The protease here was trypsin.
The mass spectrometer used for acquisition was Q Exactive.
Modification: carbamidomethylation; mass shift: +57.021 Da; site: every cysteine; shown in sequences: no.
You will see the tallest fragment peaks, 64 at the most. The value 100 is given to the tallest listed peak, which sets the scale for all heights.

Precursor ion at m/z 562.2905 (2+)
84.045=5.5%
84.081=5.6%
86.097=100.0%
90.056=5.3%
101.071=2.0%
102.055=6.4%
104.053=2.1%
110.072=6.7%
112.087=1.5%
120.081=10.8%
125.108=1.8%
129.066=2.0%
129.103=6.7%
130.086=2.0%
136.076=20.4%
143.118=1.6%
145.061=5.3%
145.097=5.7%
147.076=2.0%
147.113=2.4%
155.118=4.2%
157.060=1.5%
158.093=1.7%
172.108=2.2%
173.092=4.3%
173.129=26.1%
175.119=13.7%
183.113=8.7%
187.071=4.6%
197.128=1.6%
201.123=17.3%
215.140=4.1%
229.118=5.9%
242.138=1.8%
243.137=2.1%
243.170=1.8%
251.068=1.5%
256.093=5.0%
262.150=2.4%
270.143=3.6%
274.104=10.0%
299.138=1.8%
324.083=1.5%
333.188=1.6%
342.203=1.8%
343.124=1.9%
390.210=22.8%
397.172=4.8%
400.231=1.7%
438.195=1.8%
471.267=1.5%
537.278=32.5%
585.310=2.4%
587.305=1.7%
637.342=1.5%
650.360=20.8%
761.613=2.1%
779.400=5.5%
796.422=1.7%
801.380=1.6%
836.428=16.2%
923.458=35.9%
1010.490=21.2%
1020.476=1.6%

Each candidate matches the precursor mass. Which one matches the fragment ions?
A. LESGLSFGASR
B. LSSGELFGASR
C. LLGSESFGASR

B
Matched b and y fragment ions: 8 for A, 12 for B and 7 for C.

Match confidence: 99%
Ion assignments: 86.097 is imm. L/I, 923.458 is y9, 537.278 is y5, 173.129 is a2, 390.210 is y4, 1010.490 is y10, 650.360 is y6, 201.123 is b2, 836.428 is y8, 175.119 is y1, 120.081 is imm. F, 274.104 is internal-SGE, 183.113 is b2-H2O, 102.055 is imm. E, 779.400 is y7, 84.045 is imm. E-H2O, 145.061 is internal-SG, 256.093 is internal-SGE-H2O, 187.071 is internal-GE, 270.143 is b3-H2O, 262.150 is y2, 101.071 is internal-GA-CO, 129.066 is internal-GA, 158.093 is y1-NH3, 587.305 is b6, 333.188 is y3, 112.087 is imm. R-NH3